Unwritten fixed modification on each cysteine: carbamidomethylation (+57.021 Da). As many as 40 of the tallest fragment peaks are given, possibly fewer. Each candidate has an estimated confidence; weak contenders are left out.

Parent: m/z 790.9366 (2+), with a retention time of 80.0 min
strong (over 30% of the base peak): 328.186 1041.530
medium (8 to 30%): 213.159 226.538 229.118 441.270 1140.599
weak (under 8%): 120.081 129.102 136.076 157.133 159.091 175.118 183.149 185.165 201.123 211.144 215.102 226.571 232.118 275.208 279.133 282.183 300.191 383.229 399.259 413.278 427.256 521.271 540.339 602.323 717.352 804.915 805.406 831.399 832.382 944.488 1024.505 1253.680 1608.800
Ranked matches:
1. IDVLVPLNDNAIER: secure
Calculated monoisotopic mass: 1579.8570 Da; Mass error: +1.1 ppm; Share of listed intensity explained: 80%; Bond coverage: 9 of 13; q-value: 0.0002; Source protein: 2-oxoacid:acceptor oxidoreductase, alpha subunit (Ferpe_0301, H9UA99); Position in protein: 70-83
Peak assignments: 175.118 [y1]; 602.323 [y5]; 717.352 [y6]; 831.399 [y7]; 944.488 [y8]; 1041.530 [y9]; 521.271 [y9^2+]; 1140.599 [y10]; 1253.680 [y11]; 229.118 [b2]; 328.186 [b3]; 441.270 [b4]; 540.339 [b5]; 1024.505 [y9-NH3]; 201.123 [a2]; 300.191 [a3]; 413.278 [a4]; 183.149 [PL-CO internal]; 185.165 [VL-CO internal]; 211.144 [PL internal]; 213.159 [VL internal]; 215.102 [DV internal]; 427.256 [DVLV internal]

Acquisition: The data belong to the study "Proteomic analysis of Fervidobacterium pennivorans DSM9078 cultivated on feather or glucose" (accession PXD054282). The origin of the sample is Fervidobacterium pennivorans DSM 9078. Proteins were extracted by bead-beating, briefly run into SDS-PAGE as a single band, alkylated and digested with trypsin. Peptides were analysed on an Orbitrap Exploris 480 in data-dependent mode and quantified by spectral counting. Proteins were subjected to digestion with trypsin. These spectra were measured on Orbitrap Exploris 480.